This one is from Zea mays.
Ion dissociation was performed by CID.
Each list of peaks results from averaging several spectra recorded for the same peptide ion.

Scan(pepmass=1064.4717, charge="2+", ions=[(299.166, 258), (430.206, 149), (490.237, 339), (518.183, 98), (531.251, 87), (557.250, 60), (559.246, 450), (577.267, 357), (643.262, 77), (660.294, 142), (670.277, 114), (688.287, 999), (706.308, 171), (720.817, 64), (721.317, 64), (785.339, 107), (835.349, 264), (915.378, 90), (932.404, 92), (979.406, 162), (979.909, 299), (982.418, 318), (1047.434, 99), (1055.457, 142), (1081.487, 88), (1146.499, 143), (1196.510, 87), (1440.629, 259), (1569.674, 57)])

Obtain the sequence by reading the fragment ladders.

A precursor at m/z 1064.4717 with charge 2+ means a neutral mass of 2126.929 Da.

y ladder (C-terminus first), start = water + proton (19.018):
y? 490.237: +471.219 = unidentified residues
y? 577.267: +87.030 = S
y? 706.308: +129.041 = E
y? 835.349: +129.041 = E
y? 982.418: +147.069 = F
y? 1081.487: +99.069 = V
y? 1196.510: +115.023 = D
y? 1440.629: +244.119 = perhaps F + P, or L/I + M (order unknown)
y? 1569.674: +129.045 = E
Intact peptide (MH+) less the final y ion: 558.26 = unidentified residues

Start at 1.007 (a proton) and follow the b series from the N-terminus:
b? 299.166: +298.159 = unidentified residues
b? 430.206: +131.040 = M
b? 559.246: +129.040 = E
b? 688.287: +129.041 = E
b? 785.339: +97.052 = P
b? 932.404: +147.065 = F
b? 1047.434: +115.030 = D
b? 1146.499: +99.065 = V

Sequence with mass gaps: [298.159]MEEPFDVFEES[471.219].

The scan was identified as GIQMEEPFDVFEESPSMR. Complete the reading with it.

298.159: GIQ, 298.164 by calculation
471.219: PSMR, 471.226 by calculation
Whole peptide: calculated 2126.929 Da, measured 2126.929.

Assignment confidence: near certain, 99%
Explained peaks:
* 299.166 = b3
* 430.206 = b4
* 490.237 = y4
* 518.183 = internal QMEE
* 531.251 = a5
* 559.246 = b5
* 577.267 = y5
* 660.294 = a6
* 670.277 = b6-H2O
* 688.287 = b6
* 706.308 = y6
* 720.817 = y12 2+
* 721.317 = y12 2+ M+1
* 785.339 = b7
* 835.349 = y7
* 915.378 = y15 2+
* 932.404 = b8
* 979.406 = y16 2+
* 979.909 = y16 2+ M+1
* 982.418 = y8
* 1047.434 = b9
* 1055.457 = precursor-H2O 2+
* 1081.487 = y9
* 1146.499 = b10
* 1196.510 = y10
* 1440.629 = y12
* 1569.674 = y13